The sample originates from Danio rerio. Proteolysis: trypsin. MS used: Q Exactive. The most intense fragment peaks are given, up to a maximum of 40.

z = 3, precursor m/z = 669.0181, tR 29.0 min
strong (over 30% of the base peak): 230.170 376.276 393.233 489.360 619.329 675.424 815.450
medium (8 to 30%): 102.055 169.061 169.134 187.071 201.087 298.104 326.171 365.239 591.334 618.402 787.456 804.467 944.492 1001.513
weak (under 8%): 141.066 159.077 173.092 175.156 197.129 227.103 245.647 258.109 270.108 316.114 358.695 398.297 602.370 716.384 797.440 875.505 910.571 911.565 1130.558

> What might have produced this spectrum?
1. (+229.16)-YPEPVEGEAEGELK(+229.16), 99%

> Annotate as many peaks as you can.
376.276 → y1
489.360 → y2
618.402 → y3
675.424 → y4
804.467 → y5
875.505 → y6
393.233 → b1
619.329 → b3
716.384 → b4
815.450 → b5
944.492 → b6
1001.513 → b7
1130.558 → b8
797.440 → b5-H2O
365.239 → a1
591.334 → a3
787.456 → a5
159.077 → internal EG-CO
169.061 → internal EG-H2O
169.134 → internal PV-CO
173.092 → internal EA-CO
187.071 → internal EG
197.129 → internal PV
201.087 → internal EA
227.103 → internal PE
258.109 → internal GEA
298.104 → internal EGE-H2O
316.114 → internal EGE
326.171 → internal EPV
102.055 → E immonium
230.170 → intact tag

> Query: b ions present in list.
b1, b3, b4, b5, b6, b7 and b8.

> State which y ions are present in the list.
y1, y2, y3, y4, y5 and y6.